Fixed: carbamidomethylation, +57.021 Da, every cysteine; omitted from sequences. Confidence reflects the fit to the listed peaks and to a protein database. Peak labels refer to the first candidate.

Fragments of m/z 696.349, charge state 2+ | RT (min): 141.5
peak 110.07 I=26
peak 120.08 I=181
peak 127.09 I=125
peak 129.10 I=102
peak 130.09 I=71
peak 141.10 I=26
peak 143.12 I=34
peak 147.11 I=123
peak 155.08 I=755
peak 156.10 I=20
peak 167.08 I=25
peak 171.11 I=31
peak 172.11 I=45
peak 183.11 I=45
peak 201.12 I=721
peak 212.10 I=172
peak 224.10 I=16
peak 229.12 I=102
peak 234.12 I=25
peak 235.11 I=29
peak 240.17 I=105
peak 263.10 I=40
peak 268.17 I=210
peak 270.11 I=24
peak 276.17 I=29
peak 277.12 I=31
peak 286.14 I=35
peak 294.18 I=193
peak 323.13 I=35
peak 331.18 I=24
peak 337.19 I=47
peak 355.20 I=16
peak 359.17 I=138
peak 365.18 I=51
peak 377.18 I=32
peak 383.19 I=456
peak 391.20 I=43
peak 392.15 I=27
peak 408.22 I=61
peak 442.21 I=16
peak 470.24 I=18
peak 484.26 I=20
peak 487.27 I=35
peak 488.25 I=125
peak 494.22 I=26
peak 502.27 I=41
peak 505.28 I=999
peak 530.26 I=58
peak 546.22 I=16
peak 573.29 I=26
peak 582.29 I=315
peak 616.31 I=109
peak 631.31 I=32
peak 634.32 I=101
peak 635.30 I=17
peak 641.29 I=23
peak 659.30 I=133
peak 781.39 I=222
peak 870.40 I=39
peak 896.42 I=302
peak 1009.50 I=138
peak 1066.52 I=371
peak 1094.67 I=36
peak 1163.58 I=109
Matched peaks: 505.28 -> y4 | 155.08 -> internal PG | 201.12 -> a2 | 383.19 -> b4 | 1066.52 -> y9 | 582.29 -> y10^2+ | 896.42 -> y7 | 781.39 -> y6 | 268.17 -> internal LPG | 294.18 -> y2 | 120.08 -> immonium F | 212.10 -> internal PN | 359.17 -> internal PNF | 1009.50 -> y8 | 659.30 -> internal PGLDFE | 488.25 -> y4-NH3 | 127.09 -> internal PG-CO | 147.11 -> y1 | 616.31 -> y5-H2O | 1163.58 -> y10 | 229.12 -> b2 | 129.10 -> y1-H2O | 634.32 -> y5 | 130.09 -> y1-NH3 | 408.22 -> y3 | 530.26 -> internal PGLDF | 365.18 -> b4-H2O | 391.20 -> y6^2+ | 263.10 -> internal DF | 487.27 -> y4-H2O | 286.14 -> internal GLD | 143.12 -> internal GL-CO | 171.11 -> internal GL | 277.12 -> internal FE | 276.17 -> y2-H2O | 235.11 -> internal DF-CO | 392.15 -> internal DFE | 573.29 -> y10-H2O^2+ | 355.20 -> a4
Candidate sequences:
  DLPGLDFEPNFK - very high
Modified residues: none
Chemical formula: C65H94N14O20
Theoretical neutral mass: 1390.6769 Da
Explained intensity: 90%
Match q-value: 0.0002
Neutral mass: 1390.683 Da
Order taken from the database: D1-L2

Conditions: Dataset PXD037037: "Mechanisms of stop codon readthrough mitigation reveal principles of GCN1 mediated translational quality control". Species in the dataset: Caenorhabditis elegans and Homo sapiens. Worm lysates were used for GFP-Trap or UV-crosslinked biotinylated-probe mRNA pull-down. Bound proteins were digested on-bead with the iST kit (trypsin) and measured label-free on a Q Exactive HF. Proteolytic enzyme: trypsin. The instrument in this experiment was Q Exactive HF; ions were fragmented by HCD.